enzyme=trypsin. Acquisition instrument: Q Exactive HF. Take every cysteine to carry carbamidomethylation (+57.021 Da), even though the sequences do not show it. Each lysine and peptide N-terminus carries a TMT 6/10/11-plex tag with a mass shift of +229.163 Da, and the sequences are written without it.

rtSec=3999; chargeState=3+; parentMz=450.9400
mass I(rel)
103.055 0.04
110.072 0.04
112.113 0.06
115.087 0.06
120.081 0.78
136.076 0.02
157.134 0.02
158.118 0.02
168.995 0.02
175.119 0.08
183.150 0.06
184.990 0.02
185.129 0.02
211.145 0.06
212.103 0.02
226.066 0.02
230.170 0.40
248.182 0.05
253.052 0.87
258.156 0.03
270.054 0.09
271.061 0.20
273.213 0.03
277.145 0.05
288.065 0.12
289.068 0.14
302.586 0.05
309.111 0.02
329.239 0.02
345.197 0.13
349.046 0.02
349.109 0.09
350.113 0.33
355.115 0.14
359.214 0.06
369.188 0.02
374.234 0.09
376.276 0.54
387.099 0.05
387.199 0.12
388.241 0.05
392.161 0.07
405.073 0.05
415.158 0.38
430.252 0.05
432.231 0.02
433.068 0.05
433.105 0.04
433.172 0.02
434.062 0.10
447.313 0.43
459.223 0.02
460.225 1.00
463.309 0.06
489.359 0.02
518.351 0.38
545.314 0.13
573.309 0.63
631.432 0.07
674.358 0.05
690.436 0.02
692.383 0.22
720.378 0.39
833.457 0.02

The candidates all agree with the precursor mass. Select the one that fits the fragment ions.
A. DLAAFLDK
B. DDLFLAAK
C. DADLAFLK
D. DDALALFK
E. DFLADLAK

B, that is, DDLFLAAK. For the b and y ions, the match counts are 2 for A, 9 for B, 3 for C, 3 for D and 3 for E.

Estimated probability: 0.99
Ion assignments:
120.081	Imm-F
157.134	LA-CO internal
185.129	LA internal
230.170	whole tag
345.197	b1
376.276	y1
432.231	a2
447.313	y2
460.225	b2
518.351	y3
545.314	a3
573.309	b3
631.432	y4
692.383	a4
720.378	b4
833.457	b5